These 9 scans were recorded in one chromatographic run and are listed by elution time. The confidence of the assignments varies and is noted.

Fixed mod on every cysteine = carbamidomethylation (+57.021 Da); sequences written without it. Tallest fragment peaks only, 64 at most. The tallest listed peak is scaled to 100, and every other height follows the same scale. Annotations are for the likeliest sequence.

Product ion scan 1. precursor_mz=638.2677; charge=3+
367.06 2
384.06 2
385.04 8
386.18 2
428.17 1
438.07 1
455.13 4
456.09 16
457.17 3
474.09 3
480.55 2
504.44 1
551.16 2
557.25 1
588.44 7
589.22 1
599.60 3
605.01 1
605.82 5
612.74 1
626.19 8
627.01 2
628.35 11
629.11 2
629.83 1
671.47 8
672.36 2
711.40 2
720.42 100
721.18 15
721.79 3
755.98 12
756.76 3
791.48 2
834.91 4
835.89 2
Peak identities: 628.35 [y11++], 755.98 [y14++], 474.09 [b5+], 455.13 [y5-H3PO4+], 671.47 [y13-H3PO4++], 711.40 [y13-H2O++], 385.04 [b4-H2O+], 456.09 [b5-H2O+], 588.44 [b12-H2O++], 720.42 [y13++ or y6+], 386.18 [b4-H2O+ 13C]
Best hit: EN(deam)SAAPSPGRPQS(ph)AS(ph)PAK (possible, 45%); or ENSAAPS(ph)PGRPQSAS(ph)PAK with an M+1 precursor (unlikely, 10%)

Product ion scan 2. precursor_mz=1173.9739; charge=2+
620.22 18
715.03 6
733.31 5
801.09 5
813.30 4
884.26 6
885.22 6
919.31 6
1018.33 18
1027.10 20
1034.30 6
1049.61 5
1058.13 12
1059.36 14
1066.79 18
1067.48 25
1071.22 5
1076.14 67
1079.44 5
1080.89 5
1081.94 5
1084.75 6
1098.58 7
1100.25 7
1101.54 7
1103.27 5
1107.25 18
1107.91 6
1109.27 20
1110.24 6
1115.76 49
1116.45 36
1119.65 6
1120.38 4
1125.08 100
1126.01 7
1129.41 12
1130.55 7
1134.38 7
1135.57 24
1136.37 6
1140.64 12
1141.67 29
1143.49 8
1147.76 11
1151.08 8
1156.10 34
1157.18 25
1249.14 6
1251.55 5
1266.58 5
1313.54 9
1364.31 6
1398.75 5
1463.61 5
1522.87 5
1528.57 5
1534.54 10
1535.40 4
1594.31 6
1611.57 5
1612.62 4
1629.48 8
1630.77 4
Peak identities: 813.30 [y7+], 884.26 [y8+], 1098.58 [y10+], 1313.54 [y12+], 1528.57 [y14+], 1034.30 [b8+], 1364.31 [b11+], 1463.61 [b12+], 1534.54 [b13+], 1611.57 [y15-H2O+], 1630.77 [y16-H3PO4+], 620.22 [b5-H3PO4+], 801.09 [b6-H2O+], 1103.27 [b9-H2O+], 1266.58 [b11-H3PO4+], 1125.08 [precursor-H3PO4++], 1535.40 [b13+ 13C]
Best hit: RQS(ph)S(ph)VTSQSQDVASLSS(ph)PSR (unlikely, 35%); or RQS(ph)S(ph)VTSQSQDVASLS(ph)SPSR (unlikely, 10%); or RQS(ph)S(ph)VTSQSQDVASLSSPS(ph)R (unlikely, 10%); or RQS(ph)S(ph)VTSQSQDVAS(ph)LSSPSR (unlikely, 5%)
Too few site-determining ions to place the modification firmly.

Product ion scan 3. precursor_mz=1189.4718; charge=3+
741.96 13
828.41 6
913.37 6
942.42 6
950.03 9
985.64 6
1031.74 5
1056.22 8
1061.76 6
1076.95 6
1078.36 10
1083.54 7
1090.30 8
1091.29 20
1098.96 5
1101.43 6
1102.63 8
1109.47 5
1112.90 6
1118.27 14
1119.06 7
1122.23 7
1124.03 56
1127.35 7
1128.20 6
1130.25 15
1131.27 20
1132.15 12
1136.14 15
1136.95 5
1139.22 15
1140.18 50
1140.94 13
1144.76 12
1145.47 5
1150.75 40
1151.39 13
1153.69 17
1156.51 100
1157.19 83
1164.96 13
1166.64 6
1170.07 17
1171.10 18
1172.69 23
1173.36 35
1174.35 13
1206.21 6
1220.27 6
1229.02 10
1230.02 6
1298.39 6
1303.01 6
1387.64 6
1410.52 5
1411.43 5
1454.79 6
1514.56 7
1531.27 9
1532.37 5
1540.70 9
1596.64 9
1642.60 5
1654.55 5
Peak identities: 942.42 [y8+], 1109.47 [y9+], 1410.52 [y12+], 1596.64 [y14+], 1454.79 [y26++], 1514.56 [b14+], 1642.60 [b15+], 1091.29 [y9-H2O+], 1531.27 [b28-H2O++], 1156.51 [precursor-H3PO4+++]
Best hit: GQDN(deam)QDSSHQESSLQQEAGEDSVS(ph)SGET(ph)VELK (unlikely, 25%); or GQDNQDSSHQESSLQQEAGEDSVS(ph)S(ph)GETVELK with an M+1 precursor (unlikely, 10%); or GQDNQDSSHQESSLQQEAGEDSVS(ph)SGET(ph)VELK with an M+1 precursor (unlikely, 10%); or GQDNQDSSHQESSLQ(deam)QEAGEDSVS(ph)SGET(ph)VELK (unlikely, 10%)

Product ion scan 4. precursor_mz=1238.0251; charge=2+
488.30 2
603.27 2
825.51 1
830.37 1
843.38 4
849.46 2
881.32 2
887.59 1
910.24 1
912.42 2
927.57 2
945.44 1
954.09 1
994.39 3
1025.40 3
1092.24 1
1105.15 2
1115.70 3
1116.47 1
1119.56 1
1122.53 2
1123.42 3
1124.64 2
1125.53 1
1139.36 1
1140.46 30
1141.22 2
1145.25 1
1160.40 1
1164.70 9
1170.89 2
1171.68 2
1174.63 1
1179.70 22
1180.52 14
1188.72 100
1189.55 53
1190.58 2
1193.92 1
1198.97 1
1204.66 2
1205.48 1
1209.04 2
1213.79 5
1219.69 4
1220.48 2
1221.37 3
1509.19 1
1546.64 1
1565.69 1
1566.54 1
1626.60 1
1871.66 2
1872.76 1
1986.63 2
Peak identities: 849.46 [y7+], 1025.40 [b9+], 1164.70 [b20++], 1204.66 [y10-H2O+], 927.57 [b9-H3PO4+], 994.39 [b18-H3PO4++], 1115.70 [b20-H3PO4++], 1188.72 [precursor-H3PO4++]
Best hit: RES(ph)VVSGDDRAEEDMDDVLEK with an M+1 precursor (likely, 65%); or RESVVS(ph)GDDRAEEDMDDVLEK with an M+1 precursor (unlikely, 20%)
Too few site-determining ions to place the modification firmly.

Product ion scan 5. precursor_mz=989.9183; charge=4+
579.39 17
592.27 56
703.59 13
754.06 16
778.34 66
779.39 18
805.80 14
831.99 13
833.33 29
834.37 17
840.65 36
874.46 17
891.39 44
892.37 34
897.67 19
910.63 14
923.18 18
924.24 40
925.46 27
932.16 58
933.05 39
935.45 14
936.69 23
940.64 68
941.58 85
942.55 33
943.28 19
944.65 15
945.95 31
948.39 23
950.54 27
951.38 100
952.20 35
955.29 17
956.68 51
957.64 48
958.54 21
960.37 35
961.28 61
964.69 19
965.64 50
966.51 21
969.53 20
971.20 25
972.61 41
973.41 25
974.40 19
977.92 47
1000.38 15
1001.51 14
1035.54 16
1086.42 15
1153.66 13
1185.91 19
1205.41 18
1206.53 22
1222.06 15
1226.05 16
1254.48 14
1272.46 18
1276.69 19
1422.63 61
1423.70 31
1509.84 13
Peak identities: 833.33 [y7+], 1000.38 [y8+], 579.39 [b6+], 1035.54 [b10+], 1205.41 [b12+], 1276.69 [b13+], 1086.42 [y10-H3PO4+], 965.64 [precursor-H3PO4++++], 834.37 [y7+ 13C]
Best hit: APSPEPPTEEVAAETNST(ph)PDDLEAQDALS(ph)PETTEEK with an M+1 precursor (unlikely, 30%); or APSPEPPTEEVAAETNS(ph)TPDDLEAQDALS(ph)PETTEEK with an M+1 precursor (unlikely, 20%); or APSPEPPTEEVAAET(ph)NSTPDDLEAQDALS(ph)PETTEEK with an M+1 precursor (unlikely, 5%)
Too few site-determining ions to place the modification firmly.

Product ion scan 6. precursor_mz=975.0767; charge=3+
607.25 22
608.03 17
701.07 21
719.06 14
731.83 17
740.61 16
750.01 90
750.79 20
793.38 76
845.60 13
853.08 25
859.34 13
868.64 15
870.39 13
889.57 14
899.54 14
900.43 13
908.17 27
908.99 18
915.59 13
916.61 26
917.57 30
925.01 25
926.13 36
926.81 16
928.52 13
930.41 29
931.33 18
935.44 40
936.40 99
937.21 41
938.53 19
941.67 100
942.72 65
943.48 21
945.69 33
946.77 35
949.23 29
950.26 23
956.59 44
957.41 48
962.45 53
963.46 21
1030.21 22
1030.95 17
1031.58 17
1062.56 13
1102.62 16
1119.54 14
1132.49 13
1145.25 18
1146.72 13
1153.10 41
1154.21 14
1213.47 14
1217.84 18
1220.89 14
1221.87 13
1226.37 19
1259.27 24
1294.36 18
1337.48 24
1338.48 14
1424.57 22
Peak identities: 1213.47 [y11+], 750.01 [y14++], 793.38 [y15++], 946.77 [y18++], 1102.62 [y21++], 1153.10 [y22++], 1226.37 [y23++], 1337.48 [b12+], 1424.57 [b13+], 1259.27 [y24-H3PO4++], 1338.48 [b12+ 13C]
Best hit: GYSYFTGSS(ph)PPLSPSTPSESPTFS(ph)PGK with an M+1 precursor (unlikely, 25%); or GYSYFTGSS(ph)PPLSPSTPSES(ph)PTFSPGK with an M+1 precursor (unlikely, 15%); or GYSYFTGS(ph)SPPLSPSTPSESPTFS(ph)PGK with an M+1 precursor (unlikely, 10%); or GYS(ph)YFTGSSPPLSPSTPSESPTFS(ph)PGK with an M+1 precursor (unlikely, 5%)
Too few site-determining ions to place the modification firmly.

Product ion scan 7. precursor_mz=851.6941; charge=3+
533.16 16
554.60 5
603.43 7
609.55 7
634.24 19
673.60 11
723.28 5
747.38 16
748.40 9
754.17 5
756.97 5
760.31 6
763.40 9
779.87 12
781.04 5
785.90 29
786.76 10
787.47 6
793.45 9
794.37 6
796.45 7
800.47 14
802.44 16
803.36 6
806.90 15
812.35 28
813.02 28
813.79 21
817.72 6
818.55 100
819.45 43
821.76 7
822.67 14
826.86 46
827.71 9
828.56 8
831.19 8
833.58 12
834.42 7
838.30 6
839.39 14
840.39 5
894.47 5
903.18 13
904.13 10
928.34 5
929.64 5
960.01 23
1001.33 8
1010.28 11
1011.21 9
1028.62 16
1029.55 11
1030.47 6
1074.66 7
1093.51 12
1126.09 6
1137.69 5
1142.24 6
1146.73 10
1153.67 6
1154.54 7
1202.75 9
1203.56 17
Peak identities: 533.16 [y5+], 634.24 [y6+], 747.38 [y7+], 723.28 [b6+], 903.18 [b16++], 960.01 [b17++], 1010.28 [b18++], 1203.56 [b22++], 1154.54 [b22-H3PO4++], 748.40 [y7+ 13C]
Best hit: YVEDTDGSS(ph)PEDLM(ox)AVLTGAEEK with an M+1 precursor (likely, 65%); or YVEDTDGS(ph)SPEDLM(ox)AVLTGAEEK with an M+1 precursor (unlikely, 20%)
Too few site-determining ions to place the modification firmly.

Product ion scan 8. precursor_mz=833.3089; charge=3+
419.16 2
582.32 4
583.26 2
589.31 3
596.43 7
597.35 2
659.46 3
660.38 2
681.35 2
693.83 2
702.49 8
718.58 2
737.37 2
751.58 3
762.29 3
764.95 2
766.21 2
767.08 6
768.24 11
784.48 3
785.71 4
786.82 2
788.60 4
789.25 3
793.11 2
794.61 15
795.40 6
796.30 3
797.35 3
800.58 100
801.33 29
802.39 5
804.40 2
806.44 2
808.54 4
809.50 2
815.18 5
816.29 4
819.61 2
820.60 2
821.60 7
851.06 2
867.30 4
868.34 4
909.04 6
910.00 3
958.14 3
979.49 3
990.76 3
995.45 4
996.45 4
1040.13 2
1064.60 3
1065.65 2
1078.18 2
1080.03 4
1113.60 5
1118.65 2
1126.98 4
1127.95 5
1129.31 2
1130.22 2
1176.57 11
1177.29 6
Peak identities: 797.35 [y6+], 768.24 [b13++], 1176.57 [b19++], 800.58 [precursor-H3PO4+++]
Best hit: VAELEEEQS(ph)QGS(ph)SS(ph)YSDWVK (unlikely, 15%); or VAELEEEQS(ph)QGS(ph)S(ph)SYSDWVK (unlikely, 10%); or VAELEEEQS(ph)QGS(ph)SSYS(ph)DWVK (unlikely, 5%); or VAELEEEQS(ph)QGSS(ph)S(ph)YSDWVK (unlikely, 5%)
Too few site-determining ions to place the modification firmly.

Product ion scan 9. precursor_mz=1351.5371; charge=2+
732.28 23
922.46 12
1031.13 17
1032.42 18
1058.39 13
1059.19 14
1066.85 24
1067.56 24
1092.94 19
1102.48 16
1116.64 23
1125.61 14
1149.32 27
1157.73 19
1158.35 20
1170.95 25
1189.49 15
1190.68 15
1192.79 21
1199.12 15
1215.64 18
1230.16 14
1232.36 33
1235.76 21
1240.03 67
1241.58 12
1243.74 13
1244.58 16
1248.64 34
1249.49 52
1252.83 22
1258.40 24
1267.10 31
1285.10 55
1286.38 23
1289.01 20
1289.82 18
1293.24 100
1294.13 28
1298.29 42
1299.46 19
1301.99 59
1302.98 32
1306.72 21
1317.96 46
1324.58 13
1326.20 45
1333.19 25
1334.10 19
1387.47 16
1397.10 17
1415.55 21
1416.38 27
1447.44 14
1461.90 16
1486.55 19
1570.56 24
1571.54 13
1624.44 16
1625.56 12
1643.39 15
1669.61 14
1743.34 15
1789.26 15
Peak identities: -
Best hit: none found

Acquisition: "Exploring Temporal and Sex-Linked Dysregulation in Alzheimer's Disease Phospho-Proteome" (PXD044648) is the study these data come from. The sample derives from Mus musculus. Global hippocampal phosphoproteome profiling of the 5XFAD familial Alzheimer's disease mouse model versus wild-type mice across three ages (three, six and nine months) with equal numbers of males and females. These runs belong to the nine-month time point. Hippocampus lysed in 2% SDS with protease/phosphatase inhibitors, FASP digestion with LysC/trypsin, C18 desalting, TiO2 phosphopeptide enrichment; 300 ng injected, randomized; NanoAcquity UPLC with Orbitrap Elite LC-MS/MS. Sample details: material: hippocampus; time: 9 months of age; extract: TiO2-enriched phosphopeptides. Enzymatic digestion was performed using trypsin. Spectra were recorded on LTQ Orbitrap Elite using CID fragmentation. Fragment m/z values are accurate only to about 0.5.